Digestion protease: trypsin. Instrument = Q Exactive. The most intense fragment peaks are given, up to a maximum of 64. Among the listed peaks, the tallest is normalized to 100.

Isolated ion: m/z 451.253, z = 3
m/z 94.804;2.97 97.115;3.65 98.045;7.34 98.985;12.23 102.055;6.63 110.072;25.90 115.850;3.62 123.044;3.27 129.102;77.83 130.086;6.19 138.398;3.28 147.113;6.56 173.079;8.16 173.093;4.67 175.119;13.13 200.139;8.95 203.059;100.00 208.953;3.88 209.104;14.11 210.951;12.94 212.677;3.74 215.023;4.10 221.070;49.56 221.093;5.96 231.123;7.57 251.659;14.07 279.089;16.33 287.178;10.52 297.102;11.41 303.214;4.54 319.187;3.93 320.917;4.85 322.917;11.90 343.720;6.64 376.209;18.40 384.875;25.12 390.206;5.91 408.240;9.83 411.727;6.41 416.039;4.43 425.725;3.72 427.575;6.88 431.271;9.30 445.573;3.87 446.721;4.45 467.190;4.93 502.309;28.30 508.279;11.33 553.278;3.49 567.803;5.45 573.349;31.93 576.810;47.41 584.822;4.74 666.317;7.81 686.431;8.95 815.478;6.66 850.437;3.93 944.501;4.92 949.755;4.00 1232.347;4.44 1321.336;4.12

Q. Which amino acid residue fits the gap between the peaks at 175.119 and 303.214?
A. That is a gap of 128.095, so it matches lysine (K) (residue mass 128.095).

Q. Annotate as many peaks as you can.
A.
m/z 175.119: y1
m/z 303.214: y2
m/z 431.271: y3
m/z 502.309: y4
m/z 251.659: y4^2
m/z 573.349: y5
m/z 287.178: y5^2
m/z 686.431: y6
m/z 343.720: y6^2
m/z 815.478: y7
m/z 508.279: y9^2
m/z 576.810: y10^2
m/z 384.875: y10^3
m/z 427.575: y11^3
m/z 200.139: b2
m/z 408.240: b4
m/z 666.317: b6
m/z 390.206: b7^2
m/z 850.437: b8
m/z 425.725: b8^2
m/z 567.803: y10-H2O^2
m/z 319.187: b3-H2O
m/z 445.573: precursor-NH3^3
m/z 467.190: int. HAEE
m/z 102.055: Imm-E
m/z 110.072: Imm-H

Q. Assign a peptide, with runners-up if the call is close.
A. AKHAEELAAQKR
Conf.: high
Close rivals: none close